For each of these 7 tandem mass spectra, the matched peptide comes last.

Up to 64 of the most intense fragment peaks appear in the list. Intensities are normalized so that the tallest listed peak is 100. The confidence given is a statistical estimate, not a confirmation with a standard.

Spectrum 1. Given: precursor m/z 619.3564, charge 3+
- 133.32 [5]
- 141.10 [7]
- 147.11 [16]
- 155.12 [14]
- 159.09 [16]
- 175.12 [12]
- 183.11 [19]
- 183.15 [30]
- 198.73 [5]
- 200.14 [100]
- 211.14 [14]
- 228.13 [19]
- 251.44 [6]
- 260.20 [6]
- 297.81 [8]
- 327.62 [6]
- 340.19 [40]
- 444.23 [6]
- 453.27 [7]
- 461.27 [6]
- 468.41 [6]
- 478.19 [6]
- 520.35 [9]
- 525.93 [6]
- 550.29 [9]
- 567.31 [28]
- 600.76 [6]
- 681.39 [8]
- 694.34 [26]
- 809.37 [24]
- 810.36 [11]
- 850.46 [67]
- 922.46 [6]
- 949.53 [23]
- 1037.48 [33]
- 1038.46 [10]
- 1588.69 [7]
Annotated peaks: 147.11 is y1; 260.20 is y2; 520.35 is y4; 850.46 is y7; 949.53 is y8; 228.13 is b2; 567.31 is b5; 550.29 is b5-NH3; 200.14 is a2; 183.15 is internal-IP-CO; 211.14 is internal-IP; 340.19 is internal-PIE; 453.27 is internal-IPIE; 478.19 is internal-SNEF
Match: NIPIEINLVSNEFILK (0.90)
Modifications: none; Calculated mass: 1855.0455 Da; Precursor error: +1.0 ppm; Stretches of unproven order: N1-I2, P3-E5, I6-L8, S10-E12, F13-I14

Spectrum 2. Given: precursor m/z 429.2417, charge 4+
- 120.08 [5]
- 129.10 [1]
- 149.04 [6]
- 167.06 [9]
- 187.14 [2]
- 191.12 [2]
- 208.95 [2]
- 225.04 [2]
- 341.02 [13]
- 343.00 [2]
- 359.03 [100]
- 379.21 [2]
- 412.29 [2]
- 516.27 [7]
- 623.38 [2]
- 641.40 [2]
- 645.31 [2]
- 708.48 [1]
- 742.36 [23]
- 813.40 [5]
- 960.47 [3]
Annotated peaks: 379.21 is y3; 516.27 is y4; 645.31 is y5; 742.36 is y6; 813.40 is y7; 960.47 is y8; 412.29 is b4; 641.40 is b6; 623.38 is b6-H2O; 120.08 is immonium F
Match: KIAVQTIFAPEHGFR (0.90); KVALQTIFAPEHGFR (0.05)
Modifications: none; Calculated mass: 1712.9362 Da; Precursor error: +0.9 ppm; Taxon: Flavobacterium johnsoniae; Stretches of unproven order: K1-V4, Q5-T6, G13-R15

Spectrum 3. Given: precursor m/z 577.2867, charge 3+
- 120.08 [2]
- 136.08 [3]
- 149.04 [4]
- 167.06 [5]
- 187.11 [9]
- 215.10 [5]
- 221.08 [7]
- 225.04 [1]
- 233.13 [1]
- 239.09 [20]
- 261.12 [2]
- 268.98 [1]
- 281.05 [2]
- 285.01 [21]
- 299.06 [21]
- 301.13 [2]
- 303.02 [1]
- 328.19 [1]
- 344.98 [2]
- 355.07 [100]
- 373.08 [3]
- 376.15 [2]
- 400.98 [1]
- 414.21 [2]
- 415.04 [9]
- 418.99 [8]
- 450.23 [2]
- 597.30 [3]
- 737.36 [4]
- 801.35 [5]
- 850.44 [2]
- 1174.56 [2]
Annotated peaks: 450.23 is y4; 597.30 is y5; 801.35 is y7; 1174.56 is y10; 215.10 is b2; 328.19 is b3; 737.36 is y7-CH4SO; 850.44 is y8-CH4SO; 187.11 is a2; 120.08 is immonium F; 136.08 is immonium Y
Match: DVILDPYLGM[+15.9949]FSTSR (0.90)
Modifications: oxidation on M10; Calculated mass: 1728.8393 Da; Precursor error: -0.6 ppm; Taxon: Flavobacterium johnsoniae; Stretches of unproven order: D1-V2, L4-D5, P6-L8, G9-M10, S12-R15

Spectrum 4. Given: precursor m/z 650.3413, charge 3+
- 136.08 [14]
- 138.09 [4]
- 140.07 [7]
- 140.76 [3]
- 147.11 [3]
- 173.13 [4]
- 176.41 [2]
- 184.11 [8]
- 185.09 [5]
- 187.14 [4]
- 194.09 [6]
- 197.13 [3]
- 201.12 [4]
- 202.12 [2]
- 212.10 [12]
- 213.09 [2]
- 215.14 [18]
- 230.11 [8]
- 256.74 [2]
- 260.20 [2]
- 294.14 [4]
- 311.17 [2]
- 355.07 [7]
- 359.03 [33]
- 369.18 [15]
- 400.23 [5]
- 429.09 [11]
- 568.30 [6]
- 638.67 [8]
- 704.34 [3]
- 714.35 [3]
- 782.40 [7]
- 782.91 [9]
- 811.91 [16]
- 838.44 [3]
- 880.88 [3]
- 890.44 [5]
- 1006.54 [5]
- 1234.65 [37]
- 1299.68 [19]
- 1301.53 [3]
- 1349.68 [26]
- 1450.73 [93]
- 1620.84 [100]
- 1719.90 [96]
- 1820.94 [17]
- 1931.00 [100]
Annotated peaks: 400.23 is y4; 1006.54 is y9; 568.30 is y10^2; 1234.65 is y11; 1349.68 is y12; 1450.73 is y13; 782.40 is y14^2; 1620.84 is y15; 1719.90 is y16; 1820.94 is y17; 230.11 is b2; 890.44 is y8-NH3; 212.10 is b2-H2O; 213.09 is b2-NH3; 311.17 is b3-H2O; 369.18 is b4-NH3; 202.12 is a2; 173.13 is internal-TV-CO; 187.14 is internal-LT-CO; 197.13 is internal-LT-H2O; 201.12 is internal-TV; 215.14 is internal-LT; 136.08 is immonium Y; 782.91 is y14^2 iso1
Match: QTVGLTDVEVTYSRPGAR (0.99)
Modifications: none; Calculated mass: 1948.0014 Da; Precursor error: +0.3 ppm; Stretches of unproven order: V10-R14, P15-R18

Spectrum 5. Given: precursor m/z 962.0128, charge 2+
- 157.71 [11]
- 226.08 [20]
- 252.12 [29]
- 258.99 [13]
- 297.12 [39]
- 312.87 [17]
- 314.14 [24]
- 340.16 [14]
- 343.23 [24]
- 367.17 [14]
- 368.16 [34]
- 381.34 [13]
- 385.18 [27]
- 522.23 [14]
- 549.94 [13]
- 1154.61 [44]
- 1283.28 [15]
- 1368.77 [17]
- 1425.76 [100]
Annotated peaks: 343.23 is y3; 1154.61 is y10; 1368.77 is y12; 1425.76 is y13; 314.14 is b3; 385.18 is b4; 226.08 is b2-NH3; 297.12 is b3-NH3; 367.17 is b4-H2O; 368.16 is b4-NH3
Match: QNAAIGTIFTDSIFTPVK (0.90)
Modifications: none; Calculated mass: 1922.0149 Da; Precursor error: -2.0 ppm; Taxon: Flavobacterium johnsoniae; Stretches of unproven order: Q1-A3, T7-I8, F9-T15, P16-K18

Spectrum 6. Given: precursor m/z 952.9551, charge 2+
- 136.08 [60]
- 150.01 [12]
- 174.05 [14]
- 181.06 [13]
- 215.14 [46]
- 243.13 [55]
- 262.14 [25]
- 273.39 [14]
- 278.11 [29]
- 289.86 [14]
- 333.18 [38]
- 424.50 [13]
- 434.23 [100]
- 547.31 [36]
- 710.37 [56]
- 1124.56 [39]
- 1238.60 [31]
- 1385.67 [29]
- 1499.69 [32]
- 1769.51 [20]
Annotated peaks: 262.14 is y2; 333.18 is y3; 1124.56 is b10; 1238.60 is b11; 136.08 is immonium Y
Match: GITLYEFSNVNYNGADK (0.90)
Modifications: none; Calculated mass: 1903.8952 Da; Precursor error: +0.2 ppm; Taxon: Flavobacterium johnsoniae; Stretches of unproven order: G1-V10, Y12-G14, D16-K17

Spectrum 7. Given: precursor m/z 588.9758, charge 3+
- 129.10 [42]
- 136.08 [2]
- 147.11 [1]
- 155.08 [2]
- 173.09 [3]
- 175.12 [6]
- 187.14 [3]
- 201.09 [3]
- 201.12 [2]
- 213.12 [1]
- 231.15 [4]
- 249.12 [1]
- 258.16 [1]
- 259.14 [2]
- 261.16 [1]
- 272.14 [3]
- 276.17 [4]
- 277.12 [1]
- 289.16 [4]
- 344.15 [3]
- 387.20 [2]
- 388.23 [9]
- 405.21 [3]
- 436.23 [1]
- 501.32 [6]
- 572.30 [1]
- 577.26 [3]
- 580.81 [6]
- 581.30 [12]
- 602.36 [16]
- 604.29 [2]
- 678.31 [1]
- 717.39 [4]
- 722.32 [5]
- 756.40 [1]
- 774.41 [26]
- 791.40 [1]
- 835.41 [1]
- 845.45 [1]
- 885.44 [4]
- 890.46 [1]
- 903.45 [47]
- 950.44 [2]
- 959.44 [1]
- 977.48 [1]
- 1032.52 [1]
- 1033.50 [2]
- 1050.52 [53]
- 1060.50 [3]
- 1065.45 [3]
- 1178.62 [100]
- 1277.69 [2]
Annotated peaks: 147.11 is y1; 261.16 is y2; 604.29 is y5; 717.39 is y6; 774.41 is y7; 845.45 is y8; 129.10 is y1-H2O; 756.40 is y7-H2O; 213.12 is b2-NH3; 903.45 is b8-NH3; 344.15 is internal-DID; 136.08 is immonium Y
Match: KTYIVNSNAGIDIDNK (0.90)
Modifications: none; Calculated mass: 1763.9054 Da; Precursor error: +0.1 ppm; Stretches of unproven order: K1-N8, D12-D14

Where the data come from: The sample comes from Flavobacterium johnsoniae. Cleaved with trypsin. Run on Q Exactive Plus. Fragments with a clear isotope pattern were recalculated as singly charged ions.